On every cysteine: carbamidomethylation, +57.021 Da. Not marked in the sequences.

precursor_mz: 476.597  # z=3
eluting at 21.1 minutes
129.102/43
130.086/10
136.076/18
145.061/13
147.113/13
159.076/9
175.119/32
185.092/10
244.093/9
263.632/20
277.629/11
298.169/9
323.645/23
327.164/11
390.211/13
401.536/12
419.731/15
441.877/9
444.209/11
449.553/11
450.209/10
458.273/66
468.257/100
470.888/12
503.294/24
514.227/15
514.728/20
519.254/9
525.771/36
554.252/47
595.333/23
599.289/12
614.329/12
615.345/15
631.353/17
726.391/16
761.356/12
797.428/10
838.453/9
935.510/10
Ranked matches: {"LNRPSSAAQLQSR": "90%"}
Molecular formula: C58H102N22O20
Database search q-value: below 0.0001
Protein's organism: Cricetulus griseus
Observed mass: 1426.769 Da
Fragment annotation: 175.119 [y1], 390.211 [y3], 503.294 [y4], 614.329 [y5-NH3], 631.353 [y5], 726.391 [b7], 797.428 [b8]
Probably co-isolated: SGSM[+15.9949]DPSGVHPSVR (3+, m/z 476.89): 145.061 [b2], 458.273 [y4], 595.333 [y5], 838.453 [y8], 935.510 [y9]

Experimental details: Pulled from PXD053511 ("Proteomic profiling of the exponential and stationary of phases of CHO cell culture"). The sample was prepared from Cricetulus griseus. Recorded for this sample: strain: CHO-K1GS (non-antibody producing); material: cell pellet; medium: CD FortiCHO with 4 mM L-glutamine; treatment: cycloheximide before harvest; dose: 100 µg/ml for 5 min; time: 96 h (exponential phase). Proteins were subjected to digestion with trypsin. Fragment spectra were generated by HCD and measured on Orbitrap Eclipse.